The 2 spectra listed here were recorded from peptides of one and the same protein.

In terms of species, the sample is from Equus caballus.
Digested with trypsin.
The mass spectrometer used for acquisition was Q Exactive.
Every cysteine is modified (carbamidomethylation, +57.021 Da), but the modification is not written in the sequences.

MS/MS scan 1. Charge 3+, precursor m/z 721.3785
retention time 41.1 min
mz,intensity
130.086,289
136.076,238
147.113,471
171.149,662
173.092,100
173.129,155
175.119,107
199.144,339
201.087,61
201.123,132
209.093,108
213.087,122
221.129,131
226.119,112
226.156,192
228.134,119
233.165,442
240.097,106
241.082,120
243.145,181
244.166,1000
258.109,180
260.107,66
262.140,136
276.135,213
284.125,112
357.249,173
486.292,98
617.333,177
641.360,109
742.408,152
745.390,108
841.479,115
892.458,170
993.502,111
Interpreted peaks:
y1: 147.113
y2: 244.166
y3: 357.249
y4: 486.292
y5: 617.333
y6: 745.390
y7: 892.458
y8: 993.502
b2: 199.144
b6: 641.360
b7: 742.408
b8: 841.479
y1-NH3: 130.086
y2-H2O: 226.156
a2: 171.149
internal AT: 173.092
internal TV-CO: 173.129
internal AE: 201.087
internal TV: 201.123
internal VQ: 228.134
internal QE-H2O: 240.097
internal NK: 243.145
internal QE: 258.109
internal QM: 260.107
internal FQ: 276.135
Call: VVNKAETVQEATFQMELPK - 99%

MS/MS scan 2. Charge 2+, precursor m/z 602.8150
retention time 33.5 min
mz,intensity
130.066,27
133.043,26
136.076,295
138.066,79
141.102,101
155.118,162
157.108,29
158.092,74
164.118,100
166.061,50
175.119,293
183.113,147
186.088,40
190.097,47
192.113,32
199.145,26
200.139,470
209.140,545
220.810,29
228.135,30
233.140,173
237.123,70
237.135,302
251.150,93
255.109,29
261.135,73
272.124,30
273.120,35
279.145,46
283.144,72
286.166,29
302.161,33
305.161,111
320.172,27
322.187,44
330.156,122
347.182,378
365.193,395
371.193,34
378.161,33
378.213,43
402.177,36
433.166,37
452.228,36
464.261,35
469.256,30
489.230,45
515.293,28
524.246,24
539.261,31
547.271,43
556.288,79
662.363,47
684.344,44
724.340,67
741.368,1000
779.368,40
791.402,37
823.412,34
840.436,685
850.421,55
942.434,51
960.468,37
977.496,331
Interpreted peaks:
y1: 175.119
y2: 322.187
y3: 469.256
y4: 556.288
y5: 684.344
y6: 741.368
y7: 840.436
y8: 977.496
b2: 228.135
b3: 365.193
b4: 464.261
y1-H2O: 157.108
y1-NH3: 158.092
y2-NH3: 305.161
y3-NH3: 452.228
y4-NH3: 539.261
y6-NH3: 724.340
y7-NH3: 823.412
y8-NH3: 960.468
b3-H2O: 347.182
a2: 200.139
internal GQ: 186.088
internal HV-CO: 209.140
internal HV: 237.135
internal IH: 251.150
internal GQS-H2O: 255.109
internal GQS: 273.120
Call: NIHVGQSFFR - 99%

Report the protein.
Inter-alpha-trypsin inhibitor heavy chain 4 (ITIH4, A0A3Q2H3F6).

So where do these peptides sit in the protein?
VVNKAETVQEATFQMELPK (133-151), NIHVGQSFFR (693-702).

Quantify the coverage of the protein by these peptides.
Out of 984 residues, 29; that is 3%.